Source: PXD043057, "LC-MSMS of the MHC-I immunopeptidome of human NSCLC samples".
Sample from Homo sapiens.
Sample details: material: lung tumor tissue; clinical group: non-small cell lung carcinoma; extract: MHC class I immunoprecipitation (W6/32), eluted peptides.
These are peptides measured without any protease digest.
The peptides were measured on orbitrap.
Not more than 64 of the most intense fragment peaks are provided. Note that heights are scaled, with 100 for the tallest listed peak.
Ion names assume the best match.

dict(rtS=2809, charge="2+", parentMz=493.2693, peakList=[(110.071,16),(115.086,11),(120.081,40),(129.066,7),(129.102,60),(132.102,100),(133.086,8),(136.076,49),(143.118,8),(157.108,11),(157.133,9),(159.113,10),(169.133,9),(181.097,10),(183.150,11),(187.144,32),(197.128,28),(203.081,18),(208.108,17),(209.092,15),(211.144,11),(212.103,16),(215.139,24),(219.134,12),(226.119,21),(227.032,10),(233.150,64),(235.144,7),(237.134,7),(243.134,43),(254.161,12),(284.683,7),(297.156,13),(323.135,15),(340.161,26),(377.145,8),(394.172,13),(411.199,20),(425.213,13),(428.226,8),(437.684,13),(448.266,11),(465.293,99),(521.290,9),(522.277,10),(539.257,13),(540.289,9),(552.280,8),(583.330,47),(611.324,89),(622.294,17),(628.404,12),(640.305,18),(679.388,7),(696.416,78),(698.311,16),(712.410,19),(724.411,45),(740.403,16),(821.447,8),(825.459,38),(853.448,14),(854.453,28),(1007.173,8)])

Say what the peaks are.
132.102 y1, 212.103 b2, 215.139 y2-18, 233.150 y2, 297.156 internal PQA, 323.135 b3-17, 340.161 b3, 394.172 b4-17, 411.199 b4, 425.213 internal PQAQ, 539.257 b5, 622.294 b6-18, 640.305 b6

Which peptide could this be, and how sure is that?
NPQAQTITL (99%)
Probably mixed in: RPQASALEL (2+, m/z 492.78): 254.161 b2, 540.289 b5, 611.324 b6, 724.411 b7, 853.448 b8